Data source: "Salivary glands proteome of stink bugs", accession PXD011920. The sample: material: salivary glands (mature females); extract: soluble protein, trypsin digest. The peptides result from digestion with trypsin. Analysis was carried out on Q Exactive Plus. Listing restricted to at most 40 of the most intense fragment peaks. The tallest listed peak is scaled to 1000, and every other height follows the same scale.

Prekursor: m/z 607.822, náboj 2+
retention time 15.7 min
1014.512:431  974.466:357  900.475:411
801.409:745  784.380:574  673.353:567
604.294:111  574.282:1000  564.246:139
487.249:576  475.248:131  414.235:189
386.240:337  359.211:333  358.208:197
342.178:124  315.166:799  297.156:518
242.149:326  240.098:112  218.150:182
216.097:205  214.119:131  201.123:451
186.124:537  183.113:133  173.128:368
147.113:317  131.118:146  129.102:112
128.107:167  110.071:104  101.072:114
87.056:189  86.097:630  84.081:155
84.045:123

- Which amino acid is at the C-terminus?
  Lysine [K].

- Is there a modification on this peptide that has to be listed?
  Negative.

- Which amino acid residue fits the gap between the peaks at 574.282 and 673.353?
  Taking the difference yields 99.071, in agreement with valine (V), residue mass 99.068.

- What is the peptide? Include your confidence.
  VTNVQVSGPDAK
Confidence in the match: secure, 99%
Alternative assignments: nothing close

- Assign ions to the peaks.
  Q-NH3 immonium at 84.045 | K-NH3 immonium at 84.081 | N immonium at 87.056 | Q immonium at 101.072 | y1-H2O at 129.102 | y1 at 147.113 | a2 at 173.128 | b2-H2O at 183.113 | int(NV-CO) at 186.124 | b2 at 201.123 | int(NV) at 214.119 | int(TN) at 216.097 | y2 at 218.150 | b3-H2O at 297.156 | b3 at 315.166 | int(NVQ) at 342.178 | a4 at 386.240 | b4 at 414.235 | y5 at 487.249 | y6 at 574.282 | y7 at 673.353 | y8-NH3 at 784.380 | y8 at 801.409 | y9 at 900.475 | y10 at 1014.512

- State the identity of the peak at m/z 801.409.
  The peak at m/z 801.409 belongs to y8, i.e. the last 8 residues (QVSGPDAK), charge 1+.

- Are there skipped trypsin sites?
  It has none.

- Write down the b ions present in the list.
  b2, b3 and b4.

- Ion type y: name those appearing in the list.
  y1, y2, y5, y6, y7, y8, y9 and y10.